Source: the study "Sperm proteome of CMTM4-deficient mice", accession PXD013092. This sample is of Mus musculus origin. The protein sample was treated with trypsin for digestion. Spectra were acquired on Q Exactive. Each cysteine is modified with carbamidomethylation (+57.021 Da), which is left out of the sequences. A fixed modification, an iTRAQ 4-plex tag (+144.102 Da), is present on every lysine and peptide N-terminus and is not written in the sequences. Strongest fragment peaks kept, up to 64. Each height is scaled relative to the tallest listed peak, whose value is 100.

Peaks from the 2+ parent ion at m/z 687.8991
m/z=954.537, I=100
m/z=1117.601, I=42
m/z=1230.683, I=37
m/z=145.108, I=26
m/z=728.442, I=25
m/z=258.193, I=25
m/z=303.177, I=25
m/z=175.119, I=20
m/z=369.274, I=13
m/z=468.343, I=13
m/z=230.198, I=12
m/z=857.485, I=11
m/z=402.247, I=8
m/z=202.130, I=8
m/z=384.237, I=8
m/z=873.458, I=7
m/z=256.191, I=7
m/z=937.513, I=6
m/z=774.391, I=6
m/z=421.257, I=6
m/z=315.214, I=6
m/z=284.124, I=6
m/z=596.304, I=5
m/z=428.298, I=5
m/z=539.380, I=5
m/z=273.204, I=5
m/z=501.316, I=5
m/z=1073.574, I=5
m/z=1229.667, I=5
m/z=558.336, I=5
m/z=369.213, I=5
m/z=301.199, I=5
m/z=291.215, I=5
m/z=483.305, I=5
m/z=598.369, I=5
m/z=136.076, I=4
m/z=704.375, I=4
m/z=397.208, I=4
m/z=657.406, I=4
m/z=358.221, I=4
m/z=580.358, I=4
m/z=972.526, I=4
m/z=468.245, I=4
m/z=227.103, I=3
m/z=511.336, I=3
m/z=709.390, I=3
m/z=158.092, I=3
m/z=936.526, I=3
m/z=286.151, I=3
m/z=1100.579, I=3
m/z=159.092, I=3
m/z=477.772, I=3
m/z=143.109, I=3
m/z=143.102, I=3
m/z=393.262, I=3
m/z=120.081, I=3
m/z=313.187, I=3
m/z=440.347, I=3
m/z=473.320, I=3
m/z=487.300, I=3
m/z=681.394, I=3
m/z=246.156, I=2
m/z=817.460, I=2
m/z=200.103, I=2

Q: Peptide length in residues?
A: Number of residues: 11.

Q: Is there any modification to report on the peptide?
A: Nope.

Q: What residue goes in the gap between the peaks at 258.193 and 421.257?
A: Here the gap is 163.064, a match for tyrosine (Y) with its residue mass of 163.063.

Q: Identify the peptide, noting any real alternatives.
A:
- LYPEGLAQLAR (99%)

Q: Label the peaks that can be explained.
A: imm(Y) at 136.076, intact tag at 145.108, y1-NH3 at 158.092, y1 at 175.119, int(AQ) at 200.103, int(PE) at 227.103, a1 at 230.198, y2 at 246.156, b1 at 258.193, int(PEG) at 284.124, int(LAQ) at 313.187, a2 at 393.262, int(PEGL) at 397.208, b2 at 421.257, int(PEGLA) at 468.245, y9 2+ at 477.772, y4 at 487.300, y5 at 558.336, int(PEGLAQ) at 596.304, b5 at 704.375, y7 at 728.442, b6 at 817.460, y8 at 857.485, y9-H2O at 936.526, y9-NH3 at 937.513, y9 at 954.537, y10-NH3 at 1100.579, y10 at 1117.601

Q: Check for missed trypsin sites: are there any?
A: Zero.

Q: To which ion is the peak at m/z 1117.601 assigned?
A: Peak m/z 1117.601 -> y10: the last 10 residues (YPEGLAQLAR), charge 1+.

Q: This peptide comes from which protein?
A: V-type proton ATPase subunit d 1 (Atp6v0d1, P51863), residues 247 to 257.